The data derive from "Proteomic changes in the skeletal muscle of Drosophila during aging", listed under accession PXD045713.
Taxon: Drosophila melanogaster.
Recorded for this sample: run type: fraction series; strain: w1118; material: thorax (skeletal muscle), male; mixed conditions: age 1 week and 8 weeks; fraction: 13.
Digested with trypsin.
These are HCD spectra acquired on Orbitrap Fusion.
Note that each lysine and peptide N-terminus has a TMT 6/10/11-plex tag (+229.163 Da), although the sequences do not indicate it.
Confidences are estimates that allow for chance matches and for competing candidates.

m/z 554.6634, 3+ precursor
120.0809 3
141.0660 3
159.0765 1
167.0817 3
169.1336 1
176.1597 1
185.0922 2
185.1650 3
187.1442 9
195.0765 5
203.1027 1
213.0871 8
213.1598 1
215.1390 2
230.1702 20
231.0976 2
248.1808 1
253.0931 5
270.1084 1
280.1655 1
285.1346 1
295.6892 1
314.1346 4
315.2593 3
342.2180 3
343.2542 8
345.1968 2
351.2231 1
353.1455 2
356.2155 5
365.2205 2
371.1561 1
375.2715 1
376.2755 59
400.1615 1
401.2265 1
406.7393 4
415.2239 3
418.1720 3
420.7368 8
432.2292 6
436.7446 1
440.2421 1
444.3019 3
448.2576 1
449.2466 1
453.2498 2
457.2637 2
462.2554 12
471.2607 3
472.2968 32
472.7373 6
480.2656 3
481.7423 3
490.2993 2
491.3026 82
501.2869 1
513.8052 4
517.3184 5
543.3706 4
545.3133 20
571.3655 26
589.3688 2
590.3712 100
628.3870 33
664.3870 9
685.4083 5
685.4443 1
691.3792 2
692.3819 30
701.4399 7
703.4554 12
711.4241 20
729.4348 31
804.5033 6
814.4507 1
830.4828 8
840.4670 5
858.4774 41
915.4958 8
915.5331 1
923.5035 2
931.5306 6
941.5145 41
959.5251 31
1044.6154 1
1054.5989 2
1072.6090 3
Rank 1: LEVGTETIVDK
Reliability: 0.99
Alternatives: none
Molecular formula: C68[13C]8H130N14[15N]2O24
Intensity explained: 76%
Bonds covered: 10 of 10
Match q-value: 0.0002
Protein: Hydroxymethylglutaryl-CoA synthase (Hmgs, Q7K4Q9)
Protein positions: 82-92
Order not fixed by the main ion series: none
Fragment ions:
590.3712 y3
491.3026 y2
376.2755 y1
941.5145 b7-H2O
858.4774 b6
628.3870 b4
472.2968 b2
729.4348 b5
959.5251 b7
571.3655 b3
230.1702 tag ion
711.4241 b5-H2O
703.4554 y4
187.1442 int TI-CO
213.0871 int TE-H2O
343.2542 b1
830.4828 a6
701.4399 a5
804.5033 y5
931.5306 a7
840.4670 b6-H2O
543.3706 a3
444.3019 a2
185.1650 int IV-CO
315.2593 a1
1072.6090 b8
141.0660 int GT-H2O
215.1390 int TI
231.0976 int TE
1054.5989 b8-H2O
203.1027 int TE-CO
159.0765 int GT
915.5331 y6-H2O
685.4443 y4-H2O
295.6892 y3++
1044.6154 a8
213.1598 int IV